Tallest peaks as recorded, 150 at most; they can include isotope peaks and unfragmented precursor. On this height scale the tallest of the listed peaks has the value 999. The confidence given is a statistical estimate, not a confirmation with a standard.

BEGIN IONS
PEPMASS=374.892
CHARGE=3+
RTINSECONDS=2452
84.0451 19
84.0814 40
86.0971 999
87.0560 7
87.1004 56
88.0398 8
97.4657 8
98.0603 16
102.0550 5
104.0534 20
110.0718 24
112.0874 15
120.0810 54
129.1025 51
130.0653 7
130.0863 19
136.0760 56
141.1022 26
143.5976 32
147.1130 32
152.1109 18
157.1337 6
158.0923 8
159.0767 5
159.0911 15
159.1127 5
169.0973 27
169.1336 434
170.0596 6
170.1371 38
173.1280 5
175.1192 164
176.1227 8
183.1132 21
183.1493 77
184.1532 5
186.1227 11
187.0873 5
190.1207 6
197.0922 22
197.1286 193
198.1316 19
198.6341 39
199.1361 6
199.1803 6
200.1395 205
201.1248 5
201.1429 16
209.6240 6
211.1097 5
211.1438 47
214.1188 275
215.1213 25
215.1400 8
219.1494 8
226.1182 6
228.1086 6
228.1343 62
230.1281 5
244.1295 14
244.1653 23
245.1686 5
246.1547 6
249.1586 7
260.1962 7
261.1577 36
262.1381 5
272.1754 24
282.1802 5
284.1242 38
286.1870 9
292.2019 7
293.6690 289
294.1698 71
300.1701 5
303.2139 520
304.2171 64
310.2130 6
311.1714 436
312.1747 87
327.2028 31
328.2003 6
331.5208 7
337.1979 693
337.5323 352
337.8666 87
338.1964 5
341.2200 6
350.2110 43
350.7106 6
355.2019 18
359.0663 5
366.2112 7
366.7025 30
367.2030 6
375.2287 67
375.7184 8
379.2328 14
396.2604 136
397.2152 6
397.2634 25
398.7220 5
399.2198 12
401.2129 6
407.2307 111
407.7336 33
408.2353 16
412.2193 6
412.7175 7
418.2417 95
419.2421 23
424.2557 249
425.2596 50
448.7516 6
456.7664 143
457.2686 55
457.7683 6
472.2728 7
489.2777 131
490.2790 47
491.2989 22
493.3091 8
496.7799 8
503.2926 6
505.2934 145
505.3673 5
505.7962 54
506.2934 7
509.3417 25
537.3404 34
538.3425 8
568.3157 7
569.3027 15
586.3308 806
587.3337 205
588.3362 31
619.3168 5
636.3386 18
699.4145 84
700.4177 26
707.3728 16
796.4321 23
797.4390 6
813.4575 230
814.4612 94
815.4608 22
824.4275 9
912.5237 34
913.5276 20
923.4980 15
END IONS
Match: LPVNIPADKR
Chance of being right: 99%
Modifications: none; Neutral mass: 1121.654 Da; Residues whose order the peaks leave open: none
Assignments: 84.0814 (K-NH3 immonium) | 86.0971 (L/I immonium) | 87.0560 (N immonium) | 87.1004 (L/I immonium M+1) | 88.0398 (D immonium) | 112.0874 (R-NH3 immonium) | 141.1022 (internal-PA-CO) | 143.5976 (y2-NH3(2+)) | 152.1109 (y2(2+)) | 158.0923 (y1-NH3) | 169.0973 (internal-PA) | 169.1336 (internal-PV-CO) | 170.1371 (internal-PV-CO M+1) | 175.1192 (y1) | 176.1227 (y1 M+1) | 183.1493 (a2) | 184.1532 (a2 M+1) | 186.1227 (internal-VN-CO) | 197.1286 (internal-PV) | 198.1316 (internal-PV M+1) | 199.1361 (internal-PV M+2) | 200.1395 (internal-NI-CO) | 201.1429 (internal-NI-CO M+1) | 209.6240 (y3(2+)) | 211.1438 (b2) | 214.1188 (internal-VN) | 215.1213 (internal-VN M+1) | 228.1343 (internal-NI) | 244.1295 (internal-DK) | 282.1802 (internal-IPA) | 284.1242 (internal-PAD) | 286.1870 (y2-NH3) | 292.2019 (b3-H2O) | 293.6690 (y5(2+)) | 294.1698 (y5(2+) M+1) | 303.2139 (y2) | 304.2171 (y2 M+1) | 310.2130 (b3) | 311.1714 (internal-PVN) | 312.1747 (internal-PVN M+1) | 327.2028 (internal-VNI) | 337.1979 (y9(3+)) | 337.5323 (y9(3+) M+1) | 337.8666 (y9(3+) M+2) | 350.2110 (y6(2+)) | 350.7106 (y6(2+) M+1) | 396.2604 (a4) | 397.2634 (a4 M+1) | 398.7220 (y7-NH3(2+)) | 401.2129 (y3-NH3) | 407.2307 (y7(2+)) | 407.7336 (y7(2+) M+1) | 408.2353 (y7(2+) M+2) | 412.2193 (internal-PADK) | 418.2417 (y3) | 419.2421 (y3 M+1) | 424.2557 (b4) | 425.2596 (b4 M+1) | 456.7664 (y8(2+)) | 457.2686 (y8(2+) M+1) | 457.7683 (y8(2+) M+2) | 489.2777 (y4) | 490.2790 (y4 M+1) | 496.7799 (y9-NH3(2+)) | 505.2934 (y9(2+)) | 505.7962 (y9(2+) M+1) | 506.2934 (y9(2+) M+2) | 509.3417 (a5) | 537.3404 (b5) | 538.3425 (b5 M+1) | 568.3157 (y5-H2O) | 569.3027 (y5-NH3) | 586.3308 (y5) | 587.3337 (y5 M+1) | 588.3362 (y5 M+2) | 699.4145 (y6) | 700.4177 (y6 M+1) | 796.4321 (y7-NH3) | 797.4390 (y7-NH3 M+1) | 813.4575 (y7) | 814.4612 (y7 M+1) | 815.4608 (y7 M+2) | 912.5237 (y8) | 913.5276 (y8 M+1)

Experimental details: The sample was taken from Methylocystis hydrogenophila. Sample conditions: strain: SC2; material: cells. Peptides were produced with trypsin as the protease. Note that the instrument was Q Exactive.